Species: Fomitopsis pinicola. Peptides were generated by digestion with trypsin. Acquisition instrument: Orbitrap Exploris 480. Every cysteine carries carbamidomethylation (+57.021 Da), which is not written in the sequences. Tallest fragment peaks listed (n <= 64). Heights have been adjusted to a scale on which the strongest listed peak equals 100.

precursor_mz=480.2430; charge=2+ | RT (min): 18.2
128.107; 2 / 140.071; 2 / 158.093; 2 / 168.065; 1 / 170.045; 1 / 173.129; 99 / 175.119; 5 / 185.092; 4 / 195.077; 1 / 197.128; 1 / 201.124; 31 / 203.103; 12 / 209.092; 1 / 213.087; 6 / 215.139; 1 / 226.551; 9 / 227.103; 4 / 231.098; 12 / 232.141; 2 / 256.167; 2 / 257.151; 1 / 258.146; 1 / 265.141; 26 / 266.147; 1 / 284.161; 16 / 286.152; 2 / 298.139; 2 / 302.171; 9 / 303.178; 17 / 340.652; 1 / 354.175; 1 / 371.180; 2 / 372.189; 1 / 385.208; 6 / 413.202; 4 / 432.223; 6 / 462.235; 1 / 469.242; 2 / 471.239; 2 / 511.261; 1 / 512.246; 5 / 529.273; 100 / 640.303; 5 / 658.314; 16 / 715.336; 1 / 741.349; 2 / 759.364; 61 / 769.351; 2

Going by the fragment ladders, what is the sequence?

The precursor appears at m/z 480.2430 with charge 2+; its neutral mass is 958.471 Da.

y series, C-terminal end first, starting from the mass of water plus a proton (19.018):
y1 175.119: +156.101 = R
y2 232.141: +57.022 = G
y3 303.178: +71.037 = A
y4 432.223: +129.045 = E
y5 529.273: +97.050 = P
y6 658.314: +129.041 = E
y7 759.364: +101.050 = T
How far from the last y ion to MH+? 200.11 = possibly L/I + S, or T + V

The b-ion series, read from the N-terminus, with a start of 1.007 (one proton):
b2 201.124: +200.117 = possibly L/I + S, or T + V
b3 302.171: +101.047 = T

From these steps alone: <200.117>TEPEAGR.

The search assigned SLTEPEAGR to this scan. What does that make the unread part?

200.117 Da is SL, whose residues add up to 200.116.
The peptide's calculated mass is 958.472 Da.

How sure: 99%
Ions assigned:
ion	m/z
y1-NH3	158.093
a2	173.129
y1	175.119
internal LT-H2O	197.128
b2	201.124
internal TE-CO	203.103
internal EP-H2O	209.092
internal TE-H2O	213.087
internal LT	215.139
internal EP	227.103
internal TE	231.098
y2	232.141
y5^2	265.141
b3-H2O	284.161
y3-NH3	286.152
internal PEA	298.139
b3	302.171
y3	303.178
y7-H2O^2	371.180
b4-H2O	413.202
y4	432.223
parent-H2O^2	471.239
y5-H2O	511.261
y5-NH3	512.246
y5	529.273
y6-H2O	640.303
y6	658.314
y7-H2O	741.349
y7	759.364